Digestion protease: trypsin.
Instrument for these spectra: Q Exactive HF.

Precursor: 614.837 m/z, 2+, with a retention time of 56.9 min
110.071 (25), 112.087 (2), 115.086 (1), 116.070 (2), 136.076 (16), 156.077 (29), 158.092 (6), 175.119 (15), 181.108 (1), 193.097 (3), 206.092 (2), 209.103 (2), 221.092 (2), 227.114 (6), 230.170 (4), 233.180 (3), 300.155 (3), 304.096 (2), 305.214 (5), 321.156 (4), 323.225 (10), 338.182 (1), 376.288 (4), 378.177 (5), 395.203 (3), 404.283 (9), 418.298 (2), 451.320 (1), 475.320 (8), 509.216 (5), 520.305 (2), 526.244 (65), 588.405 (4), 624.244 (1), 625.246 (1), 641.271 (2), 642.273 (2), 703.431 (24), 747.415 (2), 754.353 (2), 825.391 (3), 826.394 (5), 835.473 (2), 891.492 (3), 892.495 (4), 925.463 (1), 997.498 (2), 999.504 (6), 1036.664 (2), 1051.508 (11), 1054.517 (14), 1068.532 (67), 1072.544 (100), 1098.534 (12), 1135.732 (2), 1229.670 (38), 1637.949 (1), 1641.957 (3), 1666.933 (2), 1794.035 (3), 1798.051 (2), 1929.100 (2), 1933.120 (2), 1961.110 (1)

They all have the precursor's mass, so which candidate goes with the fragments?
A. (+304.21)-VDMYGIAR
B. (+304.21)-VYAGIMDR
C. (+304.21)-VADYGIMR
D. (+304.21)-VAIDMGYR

Answer: D, (+304.21)-VAIDMGYR. b and y ions that find a matching peak: 3 for A, 3 for B, 5 for C and 12 for D.

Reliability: very strong, 99%
Peak assignments: 175.119 y1+ +R | 338.182 y2+ +Y | 395.203 y3+ +G | 526.244 y4+ +M | 641.271 y5+ +D | 754.353 y6+ +I | 825.391 y7+ +A | 404.283 b1+ +(+304.21)-V | 475.320 b2+ +A | 588.405 b3+ +I | 703.431 b4+ +D | 891.492 b6+ +MG | 158.092 y1-NH3+ | 321.156 y2-NH3+ | 378.177 y3-NH3+ | 509.216 y4-NH3+ | 624.244 y5-NH3+ | 376.288 a1+ | 300.155 int AID | 304.096 int DMG | 112.087 imm R-NH3 | 136.076 imm Y | 305.214 whole tag